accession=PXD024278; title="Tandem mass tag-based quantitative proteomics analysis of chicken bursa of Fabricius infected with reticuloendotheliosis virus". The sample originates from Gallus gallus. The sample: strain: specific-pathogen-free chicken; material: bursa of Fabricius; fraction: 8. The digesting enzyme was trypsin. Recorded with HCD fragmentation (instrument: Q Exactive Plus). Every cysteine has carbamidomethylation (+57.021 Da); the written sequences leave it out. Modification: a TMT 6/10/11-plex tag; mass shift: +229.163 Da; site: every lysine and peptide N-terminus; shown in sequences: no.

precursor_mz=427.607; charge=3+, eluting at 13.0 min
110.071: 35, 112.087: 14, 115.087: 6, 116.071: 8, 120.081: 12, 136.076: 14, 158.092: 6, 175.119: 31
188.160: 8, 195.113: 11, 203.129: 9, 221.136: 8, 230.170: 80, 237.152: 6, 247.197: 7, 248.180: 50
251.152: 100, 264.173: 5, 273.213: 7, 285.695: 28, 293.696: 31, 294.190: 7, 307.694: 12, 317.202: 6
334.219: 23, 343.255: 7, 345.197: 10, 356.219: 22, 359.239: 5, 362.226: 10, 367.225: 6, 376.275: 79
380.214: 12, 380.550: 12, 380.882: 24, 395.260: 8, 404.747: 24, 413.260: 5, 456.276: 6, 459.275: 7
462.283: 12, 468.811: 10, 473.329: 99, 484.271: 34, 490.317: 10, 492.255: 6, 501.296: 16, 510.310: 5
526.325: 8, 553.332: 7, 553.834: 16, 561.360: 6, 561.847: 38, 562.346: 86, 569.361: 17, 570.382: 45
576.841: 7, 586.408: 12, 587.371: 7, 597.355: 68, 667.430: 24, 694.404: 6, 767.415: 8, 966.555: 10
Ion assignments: imm. R-NH3 112.087; int PP 195.113; whole tag 230.170; b2^2+ 251.152; y3^2+ 285.695; b3^2+ 307.694; a1 317.202; y4^2+ 334.219; b1 345.197; b4^2+ 356.219; y1 376.275; b5^2+ 404.747; y6^2+ 468.811; y2 473.329; b2-NH3 484.271; b2 501.296; y3 570.382; b3-NH3 597.355; y4 667.430; b4-NH3 694.404
Matches:
- DRLPPPK, 99%
PTMs: only the fixed ones | Elemental formula: C53[13C]8H103N13[15N]2O14 | Calculated mass: 1279.8018 Da | Intensity explained: 54% | Bonds covered: 6 of 6 | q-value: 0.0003 | Observed mass: 1279.799 Da | Order not fixed by the main ion series: none